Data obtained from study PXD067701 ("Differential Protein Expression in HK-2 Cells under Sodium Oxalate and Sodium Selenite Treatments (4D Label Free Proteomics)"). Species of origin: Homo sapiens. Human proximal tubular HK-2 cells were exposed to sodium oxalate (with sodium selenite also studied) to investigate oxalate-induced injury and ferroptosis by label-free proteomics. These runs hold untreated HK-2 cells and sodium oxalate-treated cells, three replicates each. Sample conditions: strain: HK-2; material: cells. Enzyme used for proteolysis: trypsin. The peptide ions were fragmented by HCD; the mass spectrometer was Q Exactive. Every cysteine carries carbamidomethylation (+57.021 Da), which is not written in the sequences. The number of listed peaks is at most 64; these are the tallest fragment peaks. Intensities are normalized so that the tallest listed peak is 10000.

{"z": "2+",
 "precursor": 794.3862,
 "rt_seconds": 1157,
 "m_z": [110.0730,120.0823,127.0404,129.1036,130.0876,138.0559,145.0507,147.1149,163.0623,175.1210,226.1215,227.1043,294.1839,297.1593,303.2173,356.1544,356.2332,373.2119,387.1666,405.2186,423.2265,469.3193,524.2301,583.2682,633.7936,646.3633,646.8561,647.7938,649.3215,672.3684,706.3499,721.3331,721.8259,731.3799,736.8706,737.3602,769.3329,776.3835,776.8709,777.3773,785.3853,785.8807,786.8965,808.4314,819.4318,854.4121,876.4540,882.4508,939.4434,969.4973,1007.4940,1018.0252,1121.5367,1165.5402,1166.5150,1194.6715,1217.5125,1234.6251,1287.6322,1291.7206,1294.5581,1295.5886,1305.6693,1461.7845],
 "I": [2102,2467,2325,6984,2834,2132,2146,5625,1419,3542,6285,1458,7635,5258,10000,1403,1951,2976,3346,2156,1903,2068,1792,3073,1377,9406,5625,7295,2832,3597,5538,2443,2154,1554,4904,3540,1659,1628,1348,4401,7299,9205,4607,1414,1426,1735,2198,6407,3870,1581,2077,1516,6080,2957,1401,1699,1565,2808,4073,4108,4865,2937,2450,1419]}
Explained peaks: [(110.0730, "H immonium"), (120.0823, "F immonium"), (129.1036, "y1-H2O"), (130.0876, "y1-NH3"), (147.1149, "y1"), (294.1839, "y2"), (387.1666, "b3"), (405.2186, "y3-H2O"), (423.2265, "y3"), (524.2301, "b4"), (583.2682, "b11^2"), (647.7938, "b12^2"), (649.3215, "y5"), (706.3499, "y6"), (721.3331, "b13^2"), (736.8706, "y13^2"), (769.3329, "b7"), (785.3853, "precursor-H2O^2"), (785.8807, "precursor-NH3^2"), (819.4318, "y7"), (939.4434, "b9"), (1165.5402, "b11"), (1294.5581, "b12")]
Proposed peptide: DRDHSGTLGPEEFK
How sure: 0.99
Lower-ranked matches: -
Elemental formula: C67H102N20O25 | Precursor error: +16.0 ppm | Intensity explained: 42% | Species: Homo sapiens | Precursor neutral mass: 1586.758 Da | Termini: one end was not made by the enzyme | Order not fixed by the main ion series: R2-D3, S5-T7, P10-E11